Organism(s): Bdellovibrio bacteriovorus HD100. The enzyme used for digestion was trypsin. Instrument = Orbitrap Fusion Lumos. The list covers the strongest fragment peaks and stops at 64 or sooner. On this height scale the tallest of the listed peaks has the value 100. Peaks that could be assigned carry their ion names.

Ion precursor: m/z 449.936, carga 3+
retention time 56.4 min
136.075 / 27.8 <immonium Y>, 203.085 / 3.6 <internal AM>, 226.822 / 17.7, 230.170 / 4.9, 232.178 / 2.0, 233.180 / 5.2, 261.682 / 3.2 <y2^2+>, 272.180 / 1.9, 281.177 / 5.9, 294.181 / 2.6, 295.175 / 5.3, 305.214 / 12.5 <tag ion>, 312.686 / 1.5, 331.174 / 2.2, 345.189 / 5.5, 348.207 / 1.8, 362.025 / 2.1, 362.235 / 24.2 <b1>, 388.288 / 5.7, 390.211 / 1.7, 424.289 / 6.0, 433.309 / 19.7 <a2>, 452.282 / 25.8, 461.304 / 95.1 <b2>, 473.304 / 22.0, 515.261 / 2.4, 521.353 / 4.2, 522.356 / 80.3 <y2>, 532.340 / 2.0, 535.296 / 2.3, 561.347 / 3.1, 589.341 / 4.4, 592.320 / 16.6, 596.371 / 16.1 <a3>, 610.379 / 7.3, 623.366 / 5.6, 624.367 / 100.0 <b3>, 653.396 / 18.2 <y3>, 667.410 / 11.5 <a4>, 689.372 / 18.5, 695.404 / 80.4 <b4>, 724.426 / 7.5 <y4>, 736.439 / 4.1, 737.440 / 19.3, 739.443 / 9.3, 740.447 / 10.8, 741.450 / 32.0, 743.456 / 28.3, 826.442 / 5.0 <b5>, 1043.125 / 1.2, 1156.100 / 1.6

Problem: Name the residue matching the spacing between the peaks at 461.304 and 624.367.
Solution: The residue mass of tyrosine (Y) is 163.063, which matches the gap of 163.063.

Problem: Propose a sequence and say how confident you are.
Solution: [+304.2071]-GVYAMAK[+304.2071]
ID confidence: 0.99